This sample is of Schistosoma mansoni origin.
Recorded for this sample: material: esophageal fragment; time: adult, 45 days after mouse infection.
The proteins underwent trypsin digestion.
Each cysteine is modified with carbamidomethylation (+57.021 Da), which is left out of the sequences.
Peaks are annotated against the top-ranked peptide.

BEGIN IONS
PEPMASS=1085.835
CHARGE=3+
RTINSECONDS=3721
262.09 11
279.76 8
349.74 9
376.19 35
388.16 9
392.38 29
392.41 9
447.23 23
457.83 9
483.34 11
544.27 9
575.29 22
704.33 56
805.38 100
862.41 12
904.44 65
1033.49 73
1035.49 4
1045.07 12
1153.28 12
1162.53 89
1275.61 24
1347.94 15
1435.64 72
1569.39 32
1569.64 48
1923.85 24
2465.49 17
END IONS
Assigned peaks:
  376.19 y3
  447.23 y4
  575.29 y5
  704.33 y6
  805.38 y7
  904.44 y8
  1033.49 y9
  1162.53 y10
  1275.61 y11
  1435.64 y12
  1923.85 y16
  262.09 internal-TC
  388.16 internal-CNL
Peptide call: GTDSSTVQNTELVTCNLCLEEVTEQASNR, 90%
Formula: C129H215N39O55S2 | Calculated monoisotopic mass: 3254.4667 Da | Intensity explained: 72% | Cleavages seen: 11 of 28 | Protein: E3 ubiquitin-protein ligase (A0A5K4FDD6) | Location: 1540-1568 | Precursor neutral mass: 3254.483 Da